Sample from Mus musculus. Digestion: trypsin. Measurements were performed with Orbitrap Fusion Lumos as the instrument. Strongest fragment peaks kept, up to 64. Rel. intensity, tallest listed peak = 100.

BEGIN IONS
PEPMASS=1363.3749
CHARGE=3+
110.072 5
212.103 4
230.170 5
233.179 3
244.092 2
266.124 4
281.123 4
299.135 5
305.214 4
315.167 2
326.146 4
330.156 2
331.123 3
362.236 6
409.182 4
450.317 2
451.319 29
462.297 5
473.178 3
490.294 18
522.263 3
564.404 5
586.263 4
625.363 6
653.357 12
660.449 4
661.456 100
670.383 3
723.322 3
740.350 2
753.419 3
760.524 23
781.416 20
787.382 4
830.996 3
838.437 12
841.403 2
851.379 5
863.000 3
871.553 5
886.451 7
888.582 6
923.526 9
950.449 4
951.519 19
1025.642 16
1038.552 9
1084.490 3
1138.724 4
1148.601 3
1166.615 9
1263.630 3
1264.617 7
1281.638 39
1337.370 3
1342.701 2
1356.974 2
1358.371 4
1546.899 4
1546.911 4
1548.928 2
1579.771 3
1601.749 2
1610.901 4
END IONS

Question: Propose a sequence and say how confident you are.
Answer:
- (+304.21)-GQYQGLSQDPNSLSNLDQDLPNNM(+15.99)IHQVPIK(+304.21): 99%

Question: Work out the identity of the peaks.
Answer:
* 110.072 = imm. H
* 212.103 = int PN
* 244.092 = int QD
* 266.124 = int HQ
* 281.123 = int PNS-H2O
* 299.135 = int PNS
* 305.214 = whole tag
* 315.167 = int NSL
* 326.146 = int PNN
* 331.123 = int SQD
* 362.236 = b1
* 451.319 = y1
* 462.297 = a2
* 473.178 = int PNNM(+15.99)
* 490.294 = b2
* 564.404 = y2
* 586.263 = int PNNM(+15.99)I
* 625.363 = a3
* 653.357 = b3
* 661.456 = y3
* 723.322 = int PNNM(+15.99)IH
* 753.419 = a4
* 760.524 = y4
* 781.416 = b4
* 838.437 = b5
* 871.553 = y5-NH3
* 888.582 = y5
* 923.526 = a6
* 951.519 = b6
* 1025.642 = y6
* 1038.552 = b7
* 1138.724 = y7
* 1148.601 = b8-H2O
* 1166.615 = b8
* 1263.630 = b9-H2O
* 1264.617 = b9-NH3
* 1281.638 = b9
* 1546.899 = y11-CH4SO
* 1579.771 = b12
* 1610.901 = y11